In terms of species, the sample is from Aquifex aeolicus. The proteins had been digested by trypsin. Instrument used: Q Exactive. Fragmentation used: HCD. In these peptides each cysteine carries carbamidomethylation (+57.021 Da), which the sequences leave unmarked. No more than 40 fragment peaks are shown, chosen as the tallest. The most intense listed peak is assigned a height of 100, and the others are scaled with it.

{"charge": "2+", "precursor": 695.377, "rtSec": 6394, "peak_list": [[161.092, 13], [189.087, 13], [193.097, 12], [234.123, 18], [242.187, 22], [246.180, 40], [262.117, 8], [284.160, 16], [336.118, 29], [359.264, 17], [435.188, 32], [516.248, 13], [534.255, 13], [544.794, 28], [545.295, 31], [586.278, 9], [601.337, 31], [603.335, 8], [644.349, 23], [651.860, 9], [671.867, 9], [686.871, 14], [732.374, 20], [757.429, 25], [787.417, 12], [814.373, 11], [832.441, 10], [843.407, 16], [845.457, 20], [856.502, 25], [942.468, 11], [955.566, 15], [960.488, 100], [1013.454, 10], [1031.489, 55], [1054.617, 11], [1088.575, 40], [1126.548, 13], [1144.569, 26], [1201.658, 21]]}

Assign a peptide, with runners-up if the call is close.
STLKDLEEDIVK
Reliability: firm
Next best: none close

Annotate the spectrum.
y2 246.180; y3 359.264; y5 603.335; y6 732.374; y7 845.457; y8 960.488; y9 1088.575; y9^2 544.794; y10 1201.658; y10^2 601.337; y11^2 651.860; b2 189.087; b5 545.295; b7 787.417; b9 1031.489; b9^2 516.248; b10 1144.569; y8-H2O 942.468; b3-H2O 284.160; b10-H2O 1126.548; a2 161.092; parent-NH3^2 686.871; int. LK 242.187

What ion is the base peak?
m/z 960.488 is y8: the last 8 residues (DLEEDIVK), charge 1+.

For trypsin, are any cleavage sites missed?
Yes: after K4 (1 in all).

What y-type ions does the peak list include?
y2, y3, y5, y6, y7, y8, y9, y10 and y11.